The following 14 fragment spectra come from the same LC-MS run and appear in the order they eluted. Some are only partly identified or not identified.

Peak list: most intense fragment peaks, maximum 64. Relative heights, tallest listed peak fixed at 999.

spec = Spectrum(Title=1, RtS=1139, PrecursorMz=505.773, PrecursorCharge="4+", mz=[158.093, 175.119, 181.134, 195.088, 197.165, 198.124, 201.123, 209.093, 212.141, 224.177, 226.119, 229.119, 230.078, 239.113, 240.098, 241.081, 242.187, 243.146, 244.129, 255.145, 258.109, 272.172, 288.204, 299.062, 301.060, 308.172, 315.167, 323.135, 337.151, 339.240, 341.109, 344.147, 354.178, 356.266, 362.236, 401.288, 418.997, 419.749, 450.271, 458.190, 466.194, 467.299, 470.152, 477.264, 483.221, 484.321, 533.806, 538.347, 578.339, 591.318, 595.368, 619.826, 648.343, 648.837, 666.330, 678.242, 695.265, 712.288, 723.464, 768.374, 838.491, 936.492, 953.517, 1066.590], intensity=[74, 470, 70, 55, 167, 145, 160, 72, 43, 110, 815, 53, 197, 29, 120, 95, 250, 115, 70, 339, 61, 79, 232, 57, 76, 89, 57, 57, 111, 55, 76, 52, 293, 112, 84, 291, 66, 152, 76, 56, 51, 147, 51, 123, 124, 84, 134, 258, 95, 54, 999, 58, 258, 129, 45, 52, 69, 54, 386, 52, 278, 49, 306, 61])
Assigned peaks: 158.09 y1-NH3 | 175.12 y1 | 195.09 int GH | 198.12 int PQ-CO | 201.12 int DL-CO | 224.18 b2-H2O | 226.12 int PQ | 229.12 int DL | 230.08 int GGD | 240.10 int QE-H2O | 242.19 b2 | 244.13 int DK | 258.11 int QE | 288.20 y2 | 308.17 int GHL | 339.24 b3 | 344.15 int DLD | 354.18 int PQQ | 362.24 y6++ | 401.29 y3 | 419.75 y7++ | 450.27 b4-NH3 | 467.30 b4 | 477.26 y8++ | 483.22 int PQQE | 533.81 y9++ | 538.35 y4 | 591.32 y10++ | 595.37 y5 | 619.83 y11++ | 648.34 y12++ | 723.46 y6 | 768.37 y14-NH3++ | 838.49 y7 | 936.49 y8-NH3 | 953.52 y8
Call: KIPQQEGGDLDDKGHLLR via the M+1 peak (confident, 99%)
Calculated monoisotopic mass: 2018.0545 Da; Protein match: Uncharacterized protein (SMACR_09109, A0A8S8ZIB2); Residues: 71-88

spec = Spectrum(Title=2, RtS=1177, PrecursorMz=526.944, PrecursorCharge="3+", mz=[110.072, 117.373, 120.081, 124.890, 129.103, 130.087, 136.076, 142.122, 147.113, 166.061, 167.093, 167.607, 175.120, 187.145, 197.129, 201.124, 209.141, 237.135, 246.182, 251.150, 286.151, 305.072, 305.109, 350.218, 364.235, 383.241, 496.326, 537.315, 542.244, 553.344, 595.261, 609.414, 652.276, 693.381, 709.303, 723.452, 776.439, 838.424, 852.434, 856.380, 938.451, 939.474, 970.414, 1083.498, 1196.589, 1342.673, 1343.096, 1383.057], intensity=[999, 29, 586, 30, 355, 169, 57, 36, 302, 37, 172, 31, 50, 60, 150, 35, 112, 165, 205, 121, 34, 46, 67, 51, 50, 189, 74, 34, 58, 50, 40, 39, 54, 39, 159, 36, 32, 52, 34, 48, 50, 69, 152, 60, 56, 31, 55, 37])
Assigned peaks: 110.07 immonium H | 120.08 immonium F | 129.10 y1-H2O | 130.09 y1-NH3 | 147.11 y1 | 209.14 int HV-CO | 237.14 int HV | 246.18 y2 | 251.15 int IH | 286.15 b2 | 350.22 int IHV | 364.24 int IIH | 383.24 y3 | 496.33 y4 | 595.26 b4 | 609.41 y5 | 652.28 b5 | 709.30 b6 | 723.45 y6 | 970.41 b8 | 1083.50 b9 | 1196.59 b10
Call: ERH(+57.02)DGGFNIIHVK (possible, 45%); or ERHD(+57.02)GGFNIIHVK (unlikely, 20%); or anything else (unlikely, 35%)
Too few site-determining ions to place the modification firmly.

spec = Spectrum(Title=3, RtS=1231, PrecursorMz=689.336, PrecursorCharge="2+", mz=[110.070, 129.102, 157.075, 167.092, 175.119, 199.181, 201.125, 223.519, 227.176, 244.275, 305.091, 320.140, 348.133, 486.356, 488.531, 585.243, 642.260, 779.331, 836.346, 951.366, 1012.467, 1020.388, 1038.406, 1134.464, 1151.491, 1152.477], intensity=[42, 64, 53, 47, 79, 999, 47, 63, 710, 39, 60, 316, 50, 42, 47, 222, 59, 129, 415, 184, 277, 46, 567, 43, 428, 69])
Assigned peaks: 110.07 immonium H | 175.12 y1 | 199.18 a2 | 201.13 int LS | 227.18 b2 | 585.24 y4 | 779.33 y5 | 836.35 y6 | 951.37 y7 | 1020.39 y8-H2O | 1038.41 y8 | 1134.46 y9-NH3 | 1151.49 y9
Call: LLLSDGH(+57.02)SC(+57.02)YR (likely, 75%); or anything else (unlikely, 25%)

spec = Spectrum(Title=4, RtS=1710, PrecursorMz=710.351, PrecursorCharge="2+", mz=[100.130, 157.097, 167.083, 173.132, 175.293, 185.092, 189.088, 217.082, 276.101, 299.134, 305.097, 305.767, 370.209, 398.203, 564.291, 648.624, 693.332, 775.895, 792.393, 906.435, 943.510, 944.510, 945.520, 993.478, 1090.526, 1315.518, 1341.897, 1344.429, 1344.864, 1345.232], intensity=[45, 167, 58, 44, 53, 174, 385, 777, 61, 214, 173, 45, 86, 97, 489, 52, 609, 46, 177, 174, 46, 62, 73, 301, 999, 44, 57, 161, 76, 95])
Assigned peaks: nothing assigned
Call: unassigned

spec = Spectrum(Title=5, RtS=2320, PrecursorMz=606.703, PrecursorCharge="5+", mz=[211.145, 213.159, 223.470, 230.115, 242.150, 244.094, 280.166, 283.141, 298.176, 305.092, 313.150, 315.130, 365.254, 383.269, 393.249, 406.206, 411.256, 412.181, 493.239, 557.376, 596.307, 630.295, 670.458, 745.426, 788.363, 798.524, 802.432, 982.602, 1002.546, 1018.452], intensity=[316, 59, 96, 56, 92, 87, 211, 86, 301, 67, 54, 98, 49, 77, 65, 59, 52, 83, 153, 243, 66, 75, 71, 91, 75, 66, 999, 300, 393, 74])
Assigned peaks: 406.21 y4 | 493.24 y5 | 630.30 y6 | 745.43 b6 | 788.36 y8 | 1018.45 y10
Call: FKEVLQLPANEALEFSGHTESAHSGSSR via the M+1 peak (possible, 55%); or anything else (possible, 45%)

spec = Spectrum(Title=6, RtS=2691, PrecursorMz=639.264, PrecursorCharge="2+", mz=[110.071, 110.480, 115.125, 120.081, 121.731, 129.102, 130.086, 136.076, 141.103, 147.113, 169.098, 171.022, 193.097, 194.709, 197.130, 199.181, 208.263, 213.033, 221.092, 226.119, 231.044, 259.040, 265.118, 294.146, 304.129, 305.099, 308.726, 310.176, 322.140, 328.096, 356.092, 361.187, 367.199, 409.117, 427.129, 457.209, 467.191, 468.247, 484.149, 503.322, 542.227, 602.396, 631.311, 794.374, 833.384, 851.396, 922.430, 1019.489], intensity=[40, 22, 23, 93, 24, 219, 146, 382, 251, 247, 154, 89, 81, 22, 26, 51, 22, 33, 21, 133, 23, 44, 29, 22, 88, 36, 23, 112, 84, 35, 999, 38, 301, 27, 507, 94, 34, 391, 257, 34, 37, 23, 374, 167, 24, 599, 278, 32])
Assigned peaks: 129.10 y1-H2O | 130.09 y1-NH3 | 136.08 immonium Y | 141.10 int PA-CO | 147.11 y1 | 169.10 int PA | 193.10 int GY-CO | 221.09 int GY | 226.12 int PAG | 231.04 a2 | 259.04 b2 | 265.12 int YT | 304.13 int YTG-H2O | 310.18 y2 | 322.14 int YTG | 328.10 a3 | 356.09 b3 | 367.20 y3 | 409.12 b4-H2O | 427.13 b4 | 468.25 y4 | 484.15 b5 | 631.31 y5 | 794.37 y6 | 833.38 y7-H2O | 851.40 y7 | 922.43 y8 | 1019.49 y9
Call: C(+39.99)DPAGYYTGYK (likely, 75%); or anything else (unlikely, 25%)

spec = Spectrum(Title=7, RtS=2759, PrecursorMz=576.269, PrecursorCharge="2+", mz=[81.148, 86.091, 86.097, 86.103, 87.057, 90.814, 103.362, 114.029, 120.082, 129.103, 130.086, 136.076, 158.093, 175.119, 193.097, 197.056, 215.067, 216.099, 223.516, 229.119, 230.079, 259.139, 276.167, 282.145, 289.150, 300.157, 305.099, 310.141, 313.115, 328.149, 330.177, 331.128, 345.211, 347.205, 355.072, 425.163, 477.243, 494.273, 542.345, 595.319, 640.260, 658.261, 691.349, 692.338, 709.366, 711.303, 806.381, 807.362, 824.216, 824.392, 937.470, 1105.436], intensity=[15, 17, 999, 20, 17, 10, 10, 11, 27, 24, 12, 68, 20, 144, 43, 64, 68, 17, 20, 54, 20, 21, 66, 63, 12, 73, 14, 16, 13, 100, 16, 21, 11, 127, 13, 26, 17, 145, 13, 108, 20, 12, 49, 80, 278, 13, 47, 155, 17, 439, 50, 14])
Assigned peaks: 86.10 immonium L/I | 87.06 immonium N | 120.08 immonium F | 158.09 y1-NH3 | 175.12 y1 | 197.06 b2-H2O | 215.07 b2 | 216.10 int NT | 229.12 int LD | 230.08 int DN | 259.14 y2-NH3 | 276.17 y2 | 300.16 a3 | 310.14 b3-H2O | 313.12 int DNT-H2O | 328.15 b3 | 330.18 y3-NH3 | 331.13 int DNT | 347.21 y3 | 425.16 b4-H2O | 477.24 y4-NH3 | 494.27 y4 | 595.32 y5 | 640.26 b6-H2O | 691.35 y6-H2O | 692.34 y6-NH3 | 709.37 y6 | 806.38 y7-H2O | 807.36 y7-NH3 | 824.39 y7 | 937.47 y8
Call: (+27.99)-DALDNTFATR (probable, 85%); or anything else (unlikely, 15%)
Calculated monoisotopic mass: 1150.5255 Da; Protein match: 40S ribosomal protein S4 (SMACR_05267, A0A8S9A292); Residues: 212-221

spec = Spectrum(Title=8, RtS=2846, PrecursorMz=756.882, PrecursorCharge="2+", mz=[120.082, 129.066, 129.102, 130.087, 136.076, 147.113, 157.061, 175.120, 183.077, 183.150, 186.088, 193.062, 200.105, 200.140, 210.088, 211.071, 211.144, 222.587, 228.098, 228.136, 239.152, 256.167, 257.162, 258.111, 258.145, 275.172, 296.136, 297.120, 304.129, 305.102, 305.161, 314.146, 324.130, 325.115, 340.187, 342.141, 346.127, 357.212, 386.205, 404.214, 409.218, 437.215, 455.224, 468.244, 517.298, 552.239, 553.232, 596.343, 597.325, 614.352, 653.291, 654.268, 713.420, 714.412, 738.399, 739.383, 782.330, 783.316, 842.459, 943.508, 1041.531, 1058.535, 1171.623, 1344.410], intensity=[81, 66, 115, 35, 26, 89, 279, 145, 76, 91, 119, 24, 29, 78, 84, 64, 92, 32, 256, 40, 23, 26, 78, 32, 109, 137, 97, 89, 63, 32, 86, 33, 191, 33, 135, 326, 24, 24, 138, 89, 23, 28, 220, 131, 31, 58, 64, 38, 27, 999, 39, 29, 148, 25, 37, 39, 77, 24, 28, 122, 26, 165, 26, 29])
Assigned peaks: 129.07 a1 | 129.10 y1-H2O | 130.09 y1-NH3 | 147.11 y1 | 157.06 b1 | 183.15 int PL-CO | 186.09 int AN | 200.11 a2 | 200.14 int NL-CO | 210.09 b2-H2O | 211.07 b2-NH3 | 211.14 int PL | 228.10 b2 | 228.14 int NL | 257.16 y2-H2O | 258.15 y2-NH3 | 275.17 y2 | 314.15 a3 | 324.13 b3-H2O | 325.12 b3-NH3 | 340.19 int PLE | 342.14 b3 | 346.13 int DTE | 357.21 y6++ | 386.21 y3-H2O | 404.21 y3 | 437.22 b4-H2O | 455.22 b4 | 468.24 int PLEQ | 517.30 y4 | 552.24 b5-H2O | 596.34 y5-H2O | 597.33 y5-NH3 | 614.35 y5 | 653.29 b6-H2O | 654.27 b6-NH3 | 713.42 y6 | 782.33 b7-H2O | 783.32 b7-NH3 | 842.46 y7 | 943.51 y8 | 1058.54 y9 | 1171.62 y10
Call: (+27.99)-QANLDTEVPLEQK (likely, 80%); or anything else (unlikely, 20%)

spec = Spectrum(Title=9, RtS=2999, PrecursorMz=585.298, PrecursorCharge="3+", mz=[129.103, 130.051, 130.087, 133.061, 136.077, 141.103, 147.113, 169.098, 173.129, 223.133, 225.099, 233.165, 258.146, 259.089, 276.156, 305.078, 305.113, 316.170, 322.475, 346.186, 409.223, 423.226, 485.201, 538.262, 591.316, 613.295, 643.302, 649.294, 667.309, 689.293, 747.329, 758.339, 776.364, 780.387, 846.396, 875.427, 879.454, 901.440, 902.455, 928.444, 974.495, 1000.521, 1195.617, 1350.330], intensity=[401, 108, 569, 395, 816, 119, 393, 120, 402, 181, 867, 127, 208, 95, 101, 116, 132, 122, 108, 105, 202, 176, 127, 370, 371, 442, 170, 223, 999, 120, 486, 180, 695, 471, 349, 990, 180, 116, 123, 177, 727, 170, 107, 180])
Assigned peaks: nothing assigned
Call: no confident match

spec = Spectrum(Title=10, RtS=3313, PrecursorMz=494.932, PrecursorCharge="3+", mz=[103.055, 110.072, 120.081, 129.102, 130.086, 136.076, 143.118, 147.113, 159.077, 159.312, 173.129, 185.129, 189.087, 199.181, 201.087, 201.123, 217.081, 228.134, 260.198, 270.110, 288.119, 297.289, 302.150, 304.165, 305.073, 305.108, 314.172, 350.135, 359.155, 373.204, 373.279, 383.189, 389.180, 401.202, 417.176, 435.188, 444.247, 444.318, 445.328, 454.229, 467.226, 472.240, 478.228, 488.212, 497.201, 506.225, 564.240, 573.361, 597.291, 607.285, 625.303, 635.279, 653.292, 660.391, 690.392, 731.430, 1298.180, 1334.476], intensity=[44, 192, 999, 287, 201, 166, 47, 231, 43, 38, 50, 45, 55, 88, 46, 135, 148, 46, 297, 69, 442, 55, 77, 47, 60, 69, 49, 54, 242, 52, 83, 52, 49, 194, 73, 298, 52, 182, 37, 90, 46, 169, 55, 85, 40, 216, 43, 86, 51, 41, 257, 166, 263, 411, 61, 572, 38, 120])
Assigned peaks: 120.08 immonium F | 129.10 a1 | 130.09 y1-NH3 | 136.08 immonium Y | 147.11 y1 | 159.08 int AS | 185.13 int AL | 189.09 int SE-CO | 201.09 int EA | 217.08 int SE | 260.20 y2 | 270.11 int ASE-H2O | 288.12 int ASE | 302.15 b2-H2O | 314.17 int EAL | 350.14 int YDA | 359.16 int ASEA | 373.28 y3 | 401.20 int SEAL | 417.18 b3-H2O | 435.19 b3 | 444.32 y4 | 478.23 a4 | 488.21 b4-H2O | 497.20 int YDAF | 506.23 b4 | 573.36 y5 | 635.28 b5-H2O | 653.29 b5 | 660.39 y6 | 731.43 y7
Call: (+27.99)-KYDAFVASEALIK (probable, 90%)
Calculated monoisotopic mass: 1481.7766 Da; Protein match: Ribosomal protein (SMACR_06705, A0A8S8ZX73); Residues: 106-118

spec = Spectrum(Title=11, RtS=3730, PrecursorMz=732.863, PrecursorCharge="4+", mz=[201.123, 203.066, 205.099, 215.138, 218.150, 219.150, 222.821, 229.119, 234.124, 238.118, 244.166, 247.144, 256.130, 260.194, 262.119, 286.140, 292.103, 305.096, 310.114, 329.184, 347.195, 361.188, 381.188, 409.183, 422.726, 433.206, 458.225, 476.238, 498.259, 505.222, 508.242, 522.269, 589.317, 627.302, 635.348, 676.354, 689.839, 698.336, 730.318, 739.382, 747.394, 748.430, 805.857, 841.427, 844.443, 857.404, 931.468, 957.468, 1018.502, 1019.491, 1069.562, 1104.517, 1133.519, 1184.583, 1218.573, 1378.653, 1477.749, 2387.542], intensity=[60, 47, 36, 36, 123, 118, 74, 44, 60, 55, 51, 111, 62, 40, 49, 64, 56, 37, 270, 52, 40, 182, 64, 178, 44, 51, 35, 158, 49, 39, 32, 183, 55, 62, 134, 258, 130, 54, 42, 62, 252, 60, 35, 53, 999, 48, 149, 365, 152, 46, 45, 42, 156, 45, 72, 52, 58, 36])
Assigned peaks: 201.12 y2-NH3 | 203.07 int DS | 205.10 b4++ | 218.15 y2 | 219.15 int VF-CO | 229.12 int LD | 238.12 int SPA-H2O | 247.14 int VF | 256.13 int SPA | 286.14 int GLD | 292.10 b3-H2O | 310.11 b3 | 329.18 y3-H2O | 347.20 y3 | 381.19 a4 | 409.18 b4 | 422.73 y8++ | 433.21 int FGLD | 458.23 y4-H2O | 476.24 y4 | 498.26 int PASLE | 522.27 b5 | 589.32 y5 | 627.30 int PASLEE | 635.35 b6 | 676.35 y6 | 689.84 b13++ | 698.34 y20+++ | 739.38 b14++ | 747.39 y7 | 748.43 b7 | 841.43 b16++ | 844.44 y8 | 931.47 y9 | 957.47 y27+++ | 1018.50 y10 | 1133.52 y11 | 1378.65 b13 | 1477.75 b14
Call: GHDVLLLSAHGYDVFGLDSSPASLEEAK via the M+1 peak (confident, 99%)
Calculated monoisotopic mass: 2926.4349 Da; Protein match: Thiol methyltransferase (SMACR_08373, A0A8S8ZQP5); Residues: 98-125

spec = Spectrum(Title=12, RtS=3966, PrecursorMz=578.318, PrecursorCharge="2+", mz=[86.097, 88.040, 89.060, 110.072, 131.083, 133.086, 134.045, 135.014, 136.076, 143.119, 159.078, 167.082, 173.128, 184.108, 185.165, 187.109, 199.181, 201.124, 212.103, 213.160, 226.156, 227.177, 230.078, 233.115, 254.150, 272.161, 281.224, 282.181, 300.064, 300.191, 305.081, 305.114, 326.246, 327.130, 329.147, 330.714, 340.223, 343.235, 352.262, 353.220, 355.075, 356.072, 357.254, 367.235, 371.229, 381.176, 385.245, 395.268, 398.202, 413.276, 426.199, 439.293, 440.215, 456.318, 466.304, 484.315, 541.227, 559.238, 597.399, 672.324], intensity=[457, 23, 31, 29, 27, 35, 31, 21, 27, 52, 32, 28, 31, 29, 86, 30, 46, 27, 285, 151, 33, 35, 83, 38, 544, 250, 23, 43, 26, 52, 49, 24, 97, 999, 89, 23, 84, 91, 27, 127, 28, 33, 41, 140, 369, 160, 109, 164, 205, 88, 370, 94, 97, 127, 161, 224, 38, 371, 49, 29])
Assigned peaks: 86.10 immonium L/I | 88.04 immonium D | 131.08 a2 | 134.05 y1 | 159.08 b2 | 233.12 y2 | 254.15 b3-H2O | 272.16 b3 | 282.18 int SLV-H2O | 300.19 int SLV | 326.25 int LVL | 327.13 int PND | 329.15 int NDV | 343.24 a4 | 353.22 b4-H2O | 371.23 b4 | 413.28 int SLVL | 426.20 int PNDV | 440.22 int IPND | 456.32 a5 | 466.30 b5-H2O | 484.32 b5 | 541.23 y5-H2O | 559.24 y5 | 597.40 b6 | 672.32 y6
Call: ASLVLIPNDVD (confident, 99%)
Calculated monoisotopic mass: 1154.6183 Da; Protein match: 60S ribosomal protein L8 (SMACR_03419, A0A8S8ZCL8); Residues: 151-161

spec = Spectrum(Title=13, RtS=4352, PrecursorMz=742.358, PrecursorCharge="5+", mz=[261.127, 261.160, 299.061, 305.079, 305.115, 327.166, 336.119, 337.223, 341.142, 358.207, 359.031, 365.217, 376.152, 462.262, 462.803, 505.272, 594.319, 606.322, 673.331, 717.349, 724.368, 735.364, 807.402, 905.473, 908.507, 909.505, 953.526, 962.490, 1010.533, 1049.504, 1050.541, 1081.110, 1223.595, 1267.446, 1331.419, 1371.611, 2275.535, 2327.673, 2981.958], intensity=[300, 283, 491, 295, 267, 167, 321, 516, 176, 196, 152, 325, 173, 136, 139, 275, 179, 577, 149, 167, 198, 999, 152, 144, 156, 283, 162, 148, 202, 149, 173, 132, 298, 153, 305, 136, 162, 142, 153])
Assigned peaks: 261.13 b2 | 358.21 y3 | 376.15 b3 | 505.27 y4 | 606.32 y5 | 717.35 y6-H2O | 735.36 y6 | 905.47 y8 | 962.49 y9 | 1223.60 y12
Call: M(+15.99)LDDFDKYAQQVSGNIGSSLIPSSSSGGIETFNPK via the M+2 peak (possible, 40%); or M(+15.99)LDDFDKYAQQVSGN(+0.98)IGSSLIPSSSSGGIETFNPK via the M+1 peak (unlikely, 35%); or M(+15.99)LDDFDKYAQQ(+0.98)VSGNIGSSLIPSSSSGGIETFNPK via the M+1 peak (unlikely, 10%); or M(+15.99)LDDFDKYAQ(+0.98)QVSGNIGSSLIPSSSSGGIETFNPK via the M+1 peak (unlikely, 10%)
The 1 Da shift has two readings: isotope or deamidation.
Protein match: SHSP domain-containing protein (SMACR_09240, A0A8S8ZPG0); Residues: 27-61

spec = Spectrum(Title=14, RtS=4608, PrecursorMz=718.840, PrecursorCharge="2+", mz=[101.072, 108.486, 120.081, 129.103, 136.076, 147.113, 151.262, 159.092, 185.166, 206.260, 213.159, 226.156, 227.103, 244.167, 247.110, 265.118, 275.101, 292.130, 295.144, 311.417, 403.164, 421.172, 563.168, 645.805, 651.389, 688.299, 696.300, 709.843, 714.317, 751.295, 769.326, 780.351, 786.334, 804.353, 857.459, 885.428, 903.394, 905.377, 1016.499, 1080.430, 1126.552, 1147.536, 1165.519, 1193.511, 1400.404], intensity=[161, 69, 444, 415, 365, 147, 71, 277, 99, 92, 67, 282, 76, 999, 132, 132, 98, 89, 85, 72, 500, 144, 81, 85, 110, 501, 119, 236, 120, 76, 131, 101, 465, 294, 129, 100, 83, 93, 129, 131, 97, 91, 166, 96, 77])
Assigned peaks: 101.07 immonium Q | 120.08 immonium F | 129.10 y1-H2O | 136.08 immonium Y | 147.11 y1 | 185.17 int IV-CO | 213.16 int IV | 226.16 y2-H2O | 244.17 y2 | 265.12 a2 | 275.10 b2-H2O | 292.13 int YQ | 295.14 int FF | 403.16 b3-H2O | 421.17 b3 | 645.81 y10-NH3++ | 651.39 y5 | 709.84 prec-H2O++ | 804.35 y6 | 885.43 y7-H2O | 1016.50 y8 | 1080.43 b8 | 1126.55 y9-H2O | 1165.52 a9 | 1193.51 b9
Call: EYQIVDFFLPK with a calcium ion in place of two protons (+37.947 Da) (unlocalised) (probable, 90%)
Protein match: Small ribosomal subunit protein uS5 (SMACR_07419, A0A8S8ZMB3); Residues: 75-85

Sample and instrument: organism=Sordaria macrospora. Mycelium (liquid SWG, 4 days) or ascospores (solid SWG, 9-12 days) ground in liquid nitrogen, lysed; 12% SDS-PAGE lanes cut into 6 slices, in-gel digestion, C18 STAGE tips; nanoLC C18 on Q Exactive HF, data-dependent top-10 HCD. The sample: genotype: wild type; medium: SWG medium. The digesting enzyme was trypsin. Note that the data were acquired on Q Exactive HF with HCD fragmentation.